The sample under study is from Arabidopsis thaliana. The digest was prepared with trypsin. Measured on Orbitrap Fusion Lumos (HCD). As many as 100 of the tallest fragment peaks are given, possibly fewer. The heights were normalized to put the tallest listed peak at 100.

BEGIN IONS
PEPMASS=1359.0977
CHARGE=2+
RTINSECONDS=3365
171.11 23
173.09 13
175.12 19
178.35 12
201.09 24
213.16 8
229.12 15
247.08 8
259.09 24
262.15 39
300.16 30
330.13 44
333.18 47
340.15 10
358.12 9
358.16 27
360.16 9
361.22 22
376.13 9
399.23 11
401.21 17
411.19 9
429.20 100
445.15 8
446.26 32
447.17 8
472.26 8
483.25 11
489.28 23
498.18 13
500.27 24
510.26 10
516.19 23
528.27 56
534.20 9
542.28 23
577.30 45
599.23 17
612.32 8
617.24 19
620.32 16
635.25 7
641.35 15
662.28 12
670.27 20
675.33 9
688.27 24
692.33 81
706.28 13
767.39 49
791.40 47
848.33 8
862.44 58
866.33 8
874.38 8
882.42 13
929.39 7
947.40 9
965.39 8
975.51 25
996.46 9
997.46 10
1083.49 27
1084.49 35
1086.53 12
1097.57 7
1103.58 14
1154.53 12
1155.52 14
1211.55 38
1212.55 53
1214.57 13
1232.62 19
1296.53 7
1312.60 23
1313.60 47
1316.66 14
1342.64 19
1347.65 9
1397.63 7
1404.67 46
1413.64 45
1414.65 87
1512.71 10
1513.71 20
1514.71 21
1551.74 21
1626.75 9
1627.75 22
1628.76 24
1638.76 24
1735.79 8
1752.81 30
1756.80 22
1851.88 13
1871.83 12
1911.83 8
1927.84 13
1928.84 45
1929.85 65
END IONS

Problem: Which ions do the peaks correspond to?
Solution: 333.18 y3 +ADK, 446.26 y4 +L, 577.30 y5 +M, 692.33 y6 +D, 791.40 y7 +V, 862.44 y8 +A, 975.51 y9 +L, 1103.58 y10 +Q, 1232.62 y11 +E, 1347.65 y12 +D, 1404.67 y13 +G, 1551.74 y14 +F, 1638.76 y15 +S, 1752.81 y16 +N, 1851.88 y17 +V, 173.09 b2 +TA, 534.20 b6, 635.25 b7 +T, 706.28 b8 +A, 965.39 b10 +C(cam)V, 1735.79 y16-NH3, 997.46 y18-H2O 2+, 1083.49 y20-H2O 2+, 516.19 b6-H2O, 617.24 b7-H2O, 688.27 b8-H2O, 300.16 int LAD, 360.16 int DML, 376.13 int ASC(cam)G, 399.23 int LAVD

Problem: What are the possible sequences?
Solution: TASC(cam)GGTAC(cam)VNSFGDEQLAVDMLADK
Est. probability: 99%

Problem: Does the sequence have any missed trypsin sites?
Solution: None present.

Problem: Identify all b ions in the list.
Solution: b2, b6, b7, b8 and b10.